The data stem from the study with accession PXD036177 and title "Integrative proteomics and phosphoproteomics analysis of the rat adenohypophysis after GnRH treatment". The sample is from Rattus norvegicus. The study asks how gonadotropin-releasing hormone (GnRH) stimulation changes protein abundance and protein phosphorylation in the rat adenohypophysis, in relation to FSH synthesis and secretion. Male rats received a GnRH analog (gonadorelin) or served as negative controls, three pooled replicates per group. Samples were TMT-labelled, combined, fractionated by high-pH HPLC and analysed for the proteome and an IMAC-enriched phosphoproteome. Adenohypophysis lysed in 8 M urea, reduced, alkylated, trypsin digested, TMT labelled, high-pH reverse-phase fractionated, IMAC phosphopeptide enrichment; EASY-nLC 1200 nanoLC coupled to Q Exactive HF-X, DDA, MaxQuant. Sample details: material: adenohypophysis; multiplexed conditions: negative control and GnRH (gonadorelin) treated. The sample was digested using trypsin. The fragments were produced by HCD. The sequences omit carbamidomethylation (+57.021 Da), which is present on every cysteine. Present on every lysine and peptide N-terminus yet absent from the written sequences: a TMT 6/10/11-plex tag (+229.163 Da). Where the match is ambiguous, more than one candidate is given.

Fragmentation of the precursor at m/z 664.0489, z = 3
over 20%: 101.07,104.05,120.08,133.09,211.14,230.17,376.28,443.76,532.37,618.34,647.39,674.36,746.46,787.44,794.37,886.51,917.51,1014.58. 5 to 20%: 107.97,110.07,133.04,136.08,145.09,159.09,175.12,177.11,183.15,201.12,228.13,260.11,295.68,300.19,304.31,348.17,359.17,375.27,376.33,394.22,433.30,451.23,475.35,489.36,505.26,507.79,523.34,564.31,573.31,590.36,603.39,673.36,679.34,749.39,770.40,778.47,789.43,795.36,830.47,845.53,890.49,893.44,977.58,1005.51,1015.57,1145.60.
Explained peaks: y1 +K (376.28), y2 +V (475.35), y3 +G (532.37), y4 +D (647.39), y5 +V (746.46), y6 +V (845.53), b4 (674.36), b5 +L (787.44), b6 +V (886.51), b7 +Q (1014.58), internal-VQ (228.13), internal-QM (260.11), internal-VQM (359.17), imm(Q) (101.07), imm(M) (104.05), cleaved tag (230.17)
Likeliest peptide: SEVELVQMVVDGVK [confident, 99%]
PTMs: only the fixed ones
Formula: C82[13C]8H154N18[15N]2O27S
Calculated mass: 1989.1222 Da
Precursor error: +1.3 ppm
Share of listed intensity explained: 47%
Cleavages seen: 10 of 13
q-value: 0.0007
Taxon: Rattus norvegicus
Precursor neutral mass: 1989.125 Da